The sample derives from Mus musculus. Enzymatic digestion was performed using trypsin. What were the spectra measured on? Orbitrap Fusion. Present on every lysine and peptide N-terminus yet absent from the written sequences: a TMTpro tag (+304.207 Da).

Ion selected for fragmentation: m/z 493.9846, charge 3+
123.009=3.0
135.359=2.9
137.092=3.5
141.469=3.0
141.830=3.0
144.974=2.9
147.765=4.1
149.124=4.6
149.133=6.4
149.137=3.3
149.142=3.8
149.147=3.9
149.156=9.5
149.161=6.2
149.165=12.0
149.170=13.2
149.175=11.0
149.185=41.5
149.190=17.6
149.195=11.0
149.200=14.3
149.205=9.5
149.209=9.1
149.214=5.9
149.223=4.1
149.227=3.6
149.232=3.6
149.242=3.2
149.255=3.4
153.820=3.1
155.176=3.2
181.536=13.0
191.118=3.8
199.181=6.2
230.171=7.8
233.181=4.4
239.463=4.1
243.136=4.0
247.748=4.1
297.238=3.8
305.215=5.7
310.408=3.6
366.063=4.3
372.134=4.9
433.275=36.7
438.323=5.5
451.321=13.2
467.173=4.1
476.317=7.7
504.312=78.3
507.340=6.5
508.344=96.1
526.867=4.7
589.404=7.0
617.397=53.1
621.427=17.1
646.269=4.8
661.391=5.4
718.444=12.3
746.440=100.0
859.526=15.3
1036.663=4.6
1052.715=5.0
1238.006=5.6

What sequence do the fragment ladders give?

The neutral mass of the precursor (m/z 493.9846, 3+) is 1478.932 Da.

Beginning at water plus a proton (19.018), read the y ions from the C-terminus:
y1 451.321: +432.303 = K(+304.21)
y2 508.344: +57.023 = G
y3 621.427: +113.083 = L/I
Beyond the last y ion, up to the whole peptide (MH+): 858.51 = residues left unassigned

b series read N-terminus first; origin at a proton (1.007):
b1 433.275: +432.268 = Q with the terminal +304.21
b2 504.312: +71.037 = A
b3 617.397: +113.085 = L/I
b4 746.440: +129.043 = E
b5 859.526: +113.086 = L/I
Step from the final b ion to the whole peptide (MH+ - H2O): 602.40 = residues left unassigned

The peptide comes out as QALELLGK, calculated mass 1478.932 Da. The steps do not tell L from I, so the letters chosen there are not shown by the ladders.

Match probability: 99%
Ion assignments: {"y1 +K": 451.321, "y2 +G": 508.344, "y3 +L": 621.427, "b1 +Q": 433.275, "b2 +A": 504.312, "b3 +L": 617.397, "b4 +E": 746.440, "b5 +L": 859.526, "a2": 476.317, "a3": 589.404, "a4": 718.444, "int LE": 243.136, "tag ion": 305.215}